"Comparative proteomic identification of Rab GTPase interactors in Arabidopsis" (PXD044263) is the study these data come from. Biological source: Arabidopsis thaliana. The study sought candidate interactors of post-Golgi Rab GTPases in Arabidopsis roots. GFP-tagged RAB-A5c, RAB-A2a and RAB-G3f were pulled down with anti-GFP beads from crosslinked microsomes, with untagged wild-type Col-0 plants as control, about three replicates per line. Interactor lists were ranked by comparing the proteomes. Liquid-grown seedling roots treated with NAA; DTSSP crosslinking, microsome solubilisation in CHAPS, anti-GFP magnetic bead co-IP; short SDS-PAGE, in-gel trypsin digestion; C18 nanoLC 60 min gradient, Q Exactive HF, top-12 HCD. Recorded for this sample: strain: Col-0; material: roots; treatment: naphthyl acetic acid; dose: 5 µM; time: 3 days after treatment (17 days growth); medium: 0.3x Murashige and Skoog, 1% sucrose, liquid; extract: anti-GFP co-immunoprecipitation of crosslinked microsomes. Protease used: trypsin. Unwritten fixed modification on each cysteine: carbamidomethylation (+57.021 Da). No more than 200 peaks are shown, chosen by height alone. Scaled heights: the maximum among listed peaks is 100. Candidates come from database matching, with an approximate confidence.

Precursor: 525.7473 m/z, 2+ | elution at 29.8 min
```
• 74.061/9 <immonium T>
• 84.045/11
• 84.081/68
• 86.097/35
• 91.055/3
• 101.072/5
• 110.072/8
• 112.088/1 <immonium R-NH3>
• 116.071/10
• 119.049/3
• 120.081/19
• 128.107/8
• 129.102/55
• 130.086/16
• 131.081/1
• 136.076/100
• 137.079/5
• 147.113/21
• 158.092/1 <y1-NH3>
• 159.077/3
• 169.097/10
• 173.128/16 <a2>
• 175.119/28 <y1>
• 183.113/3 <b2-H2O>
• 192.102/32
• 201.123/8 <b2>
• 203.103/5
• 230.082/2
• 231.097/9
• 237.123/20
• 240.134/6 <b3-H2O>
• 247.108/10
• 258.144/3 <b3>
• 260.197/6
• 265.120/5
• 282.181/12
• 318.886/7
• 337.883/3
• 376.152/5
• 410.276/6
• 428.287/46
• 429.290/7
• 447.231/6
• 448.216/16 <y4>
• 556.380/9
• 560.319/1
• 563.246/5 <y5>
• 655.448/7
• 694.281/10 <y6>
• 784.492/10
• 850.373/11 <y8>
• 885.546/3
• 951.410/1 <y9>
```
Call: VTGVMDTGDR (almost certain)
Mods: none
Elemental formula: C41H71N13O17S
Theoretical neutral mass: 1049.4812 Da
Precursor mass error: -1.1 ppm
Explained intensity: 17%
Bond coverage: 7 of 9
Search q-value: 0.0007
Neutral mass: 1049.480 Da